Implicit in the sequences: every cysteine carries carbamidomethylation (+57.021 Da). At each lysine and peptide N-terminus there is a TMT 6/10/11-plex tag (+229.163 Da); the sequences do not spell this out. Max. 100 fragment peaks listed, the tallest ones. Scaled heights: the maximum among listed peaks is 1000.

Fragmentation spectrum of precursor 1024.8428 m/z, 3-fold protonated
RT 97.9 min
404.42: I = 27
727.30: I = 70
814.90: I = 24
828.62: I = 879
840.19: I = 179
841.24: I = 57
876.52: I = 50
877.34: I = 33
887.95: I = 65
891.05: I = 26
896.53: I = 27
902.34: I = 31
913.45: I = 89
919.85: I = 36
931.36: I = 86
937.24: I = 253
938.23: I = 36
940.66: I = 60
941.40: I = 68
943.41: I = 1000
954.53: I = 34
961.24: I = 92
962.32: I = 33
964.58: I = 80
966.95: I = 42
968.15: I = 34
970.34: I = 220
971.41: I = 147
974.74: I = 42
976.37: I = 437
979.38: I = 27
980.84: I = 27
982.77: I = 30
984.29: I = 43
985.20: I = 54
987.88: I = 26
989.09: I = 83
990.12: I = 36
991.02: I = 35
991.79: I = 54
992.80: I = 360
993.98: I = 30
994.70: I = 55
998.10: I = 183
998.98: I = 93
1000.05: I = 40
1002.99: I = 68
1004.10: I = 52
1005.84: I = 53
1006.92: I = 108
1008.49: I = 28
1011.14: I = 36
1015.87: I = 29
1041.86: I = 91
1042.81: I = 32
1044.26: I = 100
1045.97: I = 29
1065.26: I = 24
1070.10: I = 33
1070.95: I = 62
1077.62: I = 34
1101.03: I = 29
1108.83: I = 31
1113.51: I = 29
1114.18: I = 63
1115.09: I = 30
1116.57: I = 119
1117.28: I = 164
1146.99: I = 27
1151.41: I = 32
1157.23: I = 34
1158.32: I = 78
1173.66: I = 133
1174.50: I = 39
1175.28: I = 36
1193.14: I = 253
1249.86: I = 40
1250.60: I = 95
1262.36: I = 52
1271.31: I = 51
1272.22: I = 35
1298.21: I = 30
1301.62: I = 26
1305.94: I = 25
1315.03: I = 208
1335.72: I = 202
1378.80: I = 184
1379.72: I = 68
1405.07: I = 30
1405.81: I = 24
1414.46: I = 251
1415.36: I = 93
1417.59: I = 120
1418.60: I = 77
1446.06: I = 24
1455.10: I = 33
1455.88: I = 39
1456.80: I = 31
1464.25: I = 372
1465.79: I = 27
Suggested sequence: SSPPELPDVM(ox)KPQDSGSSANEQAVQ, probability 95%
Monoisotopic mass: 3071.5123 Da
Precursor error: -1.9 ppm
Matched intensity: 36%
Bond coverage: 11 of 24
Source protein: Elongin-B (ELOB, Q15370)
Residues: 94-118
Species: Homo sapiens
Measured neutral mass: 3071.507 Da
Cleavage: one end was not made by the enzyme
Peaks accounted for:
m/z 1417.59: y14
m/z 961.24: y16^2+
m/z 1117.28: y19^2+
m/z 1173.66: y20^2+
m/z 727.30: b5
m/z 840.19: b6
m/z 937.24: b7
m/z 1151.41: b9
m/z 828.62: b11^2+
m/z 998.10: b14^2+
m/z 1041.86: b15^2+
m/z 1193.14: b19^2+
m/z 1250.60: b20^2+
m/z 1315.03: b21^2+
m/z 1414.46: b23^2+
m/z 1378.80: y24^2+ or b22^2+
m/z 841.24: b6 isotope
m/z 938.23: b7 isotope
m/z 1418.60: y14 isotope

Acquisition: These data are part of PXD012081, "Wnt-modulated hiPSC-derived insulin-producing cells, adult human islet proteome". Sample organism: Homo sapiens. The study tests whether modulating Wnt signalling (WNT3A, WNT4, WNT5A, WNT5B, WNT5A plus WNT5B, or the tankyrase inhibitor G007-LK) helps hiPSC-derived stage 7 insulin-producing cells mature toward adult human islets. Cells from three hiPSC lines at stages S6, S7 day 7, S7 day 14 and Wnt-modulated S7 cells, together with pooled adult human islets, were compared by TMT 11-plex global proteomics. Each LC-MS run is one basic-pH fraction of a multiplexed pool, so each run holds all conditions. Conditions of this sample: run type: fraction series; material: hiPSC-derived pancreatic endocrine cells and adult pancreatic islets (mixed in TMT pool); extract: basic pH reversed-phase peptide fraction. Digestion: trypsin. The spectra come from Orbitrap Fusion, and fragmentation was by CID. Fragment masses are of low resolution, good to about 0.5 m/z.